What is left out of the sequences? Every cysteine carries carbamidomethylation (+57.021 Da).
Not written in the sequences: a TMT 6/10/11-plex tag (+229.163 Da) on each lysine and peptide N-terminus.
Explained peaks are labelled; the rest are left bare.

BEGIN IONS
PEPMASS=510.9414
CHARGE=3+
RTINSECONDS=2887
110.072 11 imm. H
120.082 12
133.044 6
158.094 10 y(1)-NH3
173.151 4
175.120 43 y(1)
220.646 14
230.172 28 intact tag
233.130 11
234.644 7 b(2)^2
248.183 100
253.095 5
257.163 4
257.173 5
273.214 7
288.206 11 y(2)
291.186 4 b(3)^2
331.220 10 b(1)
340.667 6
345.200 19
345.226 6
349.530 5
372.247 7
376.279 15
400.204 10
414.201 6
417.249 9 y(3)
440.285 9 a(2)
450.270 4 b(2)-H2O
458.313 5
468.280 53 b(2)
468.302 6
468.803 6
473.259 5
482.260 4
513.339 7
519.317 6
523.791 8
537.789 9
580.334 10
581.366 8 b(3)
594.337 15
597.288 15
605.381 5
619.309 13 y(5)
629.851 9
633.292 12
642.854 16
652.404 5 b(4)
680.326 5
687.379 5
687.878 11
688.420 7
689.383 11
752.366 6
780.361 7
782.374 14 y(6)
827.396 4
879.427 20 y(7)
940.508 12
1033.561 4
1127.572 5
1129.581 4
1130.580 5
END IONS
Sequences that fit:
- THLAPYSDELR | 0.99
PTMs: only the fixed ones
Calculated mass: 1529.8041 Da
Cleavages seen: 9 of 10
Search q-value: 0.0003
Source protein: Apolipoprotein A-I (APOA1, P02647)
Protein's organism: Homo sapiens
Neutral mass: 1529.802 Da

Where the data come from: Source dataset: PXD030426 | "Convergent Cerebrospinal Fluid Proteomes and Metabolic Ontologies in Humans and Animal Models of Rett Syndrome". Species in the dataset: Homo sapiens and Rattus norvegicus. The proteins were cleaved with trypsin. Fragmentation: HCD; instrument: Orbitrap Fusion Lumos.